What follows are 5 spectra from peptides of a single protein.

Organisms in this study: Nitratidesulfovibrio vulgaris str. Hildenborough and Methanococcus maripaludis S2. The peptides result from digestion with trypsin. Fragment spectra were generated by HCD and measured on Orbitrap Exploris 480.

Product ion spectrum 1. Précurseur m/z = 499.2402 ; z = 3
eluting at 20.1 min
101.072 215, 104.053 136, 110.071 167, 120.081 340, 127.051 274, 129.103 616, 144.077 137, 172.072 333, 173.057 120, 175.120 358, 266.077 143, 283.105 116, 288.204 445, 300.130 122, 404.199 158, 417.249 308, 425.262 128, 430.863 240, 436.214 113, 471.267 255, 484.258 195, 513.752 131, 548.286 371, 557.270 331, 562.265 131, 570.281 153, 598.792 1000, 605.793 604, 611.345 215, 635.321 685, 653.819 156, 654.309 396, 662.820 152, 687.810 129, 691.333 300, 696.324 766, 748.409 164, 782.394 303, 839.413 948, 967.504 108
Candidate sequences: {"NGQGGDKGFSMELR": "very high"}
Fragment annotation: {"101.072": "imm. Q", "104.053": "imm. M", "120.081": "imm. F", "144.077": "a2", "172.072": "b2", "173.057": "GD internal", "175.120": "y1", "283.105": "b3-NH3", "288.204": "y2", "300.130": "b3", "417.249": "y3", "484.258": "y8^2", "548.286": "y4", "570.281": "y10^2", "598.792": "y11^2", "635.321": "y5", "653.819": "y12-H2O^2", "654.309": "y12-NH3^2", "662.820": "y12^2", "691.333": "y13^2", "782.394": "y6", "839.413": "y7", "967.504": "y8"}

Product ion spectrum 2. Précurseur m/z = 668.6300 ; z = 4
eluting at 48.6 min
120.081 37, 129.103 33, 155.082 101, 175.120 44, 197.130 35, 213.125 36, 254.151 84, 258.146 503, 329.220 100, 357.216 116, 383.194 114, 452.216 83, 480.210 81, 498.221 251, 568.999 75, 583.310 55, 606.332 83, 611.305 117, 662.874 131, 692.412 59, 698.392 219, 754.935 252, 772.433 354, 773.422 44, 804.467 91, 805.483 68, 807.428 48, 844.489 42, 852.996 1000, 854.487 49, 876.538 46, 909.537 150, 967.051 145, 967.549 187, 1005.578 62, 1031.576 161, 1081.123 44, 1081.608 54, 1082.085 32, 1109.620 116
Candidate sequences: {"SGLVPGVEDIPVLALTAHVLTEERR": "very high"}
Fragment annotation: {"155.082": "PG internal", "175.120": "y1", "197.130": "VP internal", "254.151": "VPG internal", "258.146": "b3", "329.220": "a4", "357.216": "b4", "383.194": "PGVE internal", "498.221": "PGVED internal", "568.999": "y15^3", "606.332": "y10^2", "611.305": "PGVEDI internal", "662.874": "y11^2", "698.392": "y12^2", "754.935": "y13^2", "772.433": "y21^3", "804.467": "y14^2", "844.489": "y15-NH3^2", "852.996": "y15^2", "909.537": "y16^2", "967.051": "y17^2", "967.549": "y17^2 13C", "1031.576": "y18^2", "1109.620": "y20^2"}

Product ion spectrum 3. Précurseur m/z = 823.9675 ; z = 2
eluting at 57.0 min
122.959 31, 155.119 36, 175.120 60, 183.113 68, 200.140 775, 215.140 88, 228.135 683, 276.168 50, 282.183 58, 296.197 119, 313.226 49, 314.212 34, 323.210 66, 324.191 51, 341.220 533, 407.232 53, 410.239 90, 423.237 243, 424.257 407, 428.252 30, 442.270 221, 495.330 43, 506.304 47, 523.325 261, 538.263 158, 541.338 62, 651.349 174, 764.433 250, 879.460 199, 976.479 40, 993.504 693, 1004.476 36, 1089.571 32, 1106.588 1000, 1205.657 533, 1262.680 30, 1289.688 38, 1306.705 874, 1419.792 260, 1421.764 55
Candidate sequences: {"NLLTVINDILDFTR": "very high"}
Fragment annotation: {"175.120": "y1", "200.140": "a2", "215.140": "LT internal", "228.135": "b2", "276.168": "y2", "313.226": "a3", "323.210": "b3-H2O", "324.191": "b3-NH3", "341.220": "b3", "423.237": "y3", "424.257": "b4-H2O", "428.252": "TVIN internal", "442.270": "b4", "523.325": "b5-H2O", "538.263": "y4", "541.338": "b5", "651.349": "y5", "764.433": "y6", "879.460": "y7", "976.479": "y8-NH3", "993.504": "y8", "1089.571": "y9-NH3", "1106.588": "y9", "1205.657": "y10", "1289.688": "y11-NH3", "1306.705": "y11", "1419.792": "y12"}

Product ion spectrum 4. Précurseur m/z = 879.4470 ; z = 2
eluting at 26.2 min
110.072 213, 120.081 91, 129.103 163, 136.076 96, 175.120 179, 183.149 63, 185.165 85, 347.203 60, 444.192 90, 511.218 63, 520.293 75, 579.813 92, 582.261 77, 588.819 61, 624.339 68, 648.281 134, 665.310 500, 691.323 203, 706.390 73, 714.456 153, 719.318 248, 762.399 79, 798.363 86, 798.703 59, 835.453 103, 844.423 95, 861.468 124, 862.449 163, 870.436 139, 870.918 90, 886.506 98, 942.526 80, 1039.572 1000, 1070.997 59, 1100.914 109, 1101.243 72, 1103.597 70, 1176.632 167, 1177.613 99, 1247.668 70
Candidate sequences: {"AYFEAHPHVLAEFAR": "very high"}
Fragment annotation: {"110.072": "imm. H", "120.081": "imm. F", "136.076": "imm. Y", "175.120": "y1", "511.218": "b4", "520.293": "y9^2", "579.813": "y10-H2O^2", "582.261": "b5", "588.819": "y10^2", "624.339": "y11^2", "691.323": "a6", "706.390": "y6", "719.318": "b6", "762.399": "y13^2", "798.363": "b7-H2O", "870.436": "prec-H2O^2", "942.526": "y8", "1039.572": "y9", "1176.632": "y10", "1247.668": "y11"}

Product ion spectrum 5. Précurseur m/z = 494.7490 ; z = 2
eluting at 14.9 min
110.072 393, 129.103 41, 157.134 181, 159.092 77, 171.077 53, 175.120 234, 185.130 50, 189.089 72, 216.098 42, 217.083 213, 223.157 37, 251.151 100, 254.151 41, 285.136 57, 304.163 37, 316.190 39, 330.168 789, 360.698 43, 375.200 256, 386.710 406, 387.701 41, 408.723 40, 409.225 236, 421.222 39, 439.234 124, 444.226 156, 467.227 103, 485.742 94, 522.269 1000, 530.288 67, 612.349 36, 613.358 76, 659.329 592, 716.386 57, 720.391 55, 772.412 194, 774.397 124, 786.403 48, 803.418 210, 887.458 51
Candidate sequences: {"TDLHFAER": "very high"}
Fragment annotation: {"110.072": "imm. H", "175.120": "y1", "189.089": "a2", "217.083": "b2", "223.157": "LH-CO internal", "251.151": "LH internal", "285.136": "HF internal", "304.163": "y2", "330.168": "b3", "375.200": "y3", "386.710": "y6^2", "439.234": "a4", "444.226": "y7^2", "467.227": "b4", "485.742": "prec-H2O^2", "522.269": "y4", "659.329": "y5", "772.412": "y6"}

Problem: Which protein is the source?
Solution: Sensory/regulatory protein RpfC (DVU_3045, Q726R1, Nitratidesulfovibrio vulgaris).

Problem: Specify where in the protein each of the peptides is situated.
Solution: AYFEAHPHVLAEFAR (182-196), TDLHFAER (347-354), NGQGGDKGFSMELR (498-511), NLLTVINDILDFTR (618-631), SGLVPGVEDIPVLALTAHVLTEERR (885-909).

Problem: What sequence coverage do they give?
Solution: The sequence coverage is 76 of 955 residues, equal to 8%.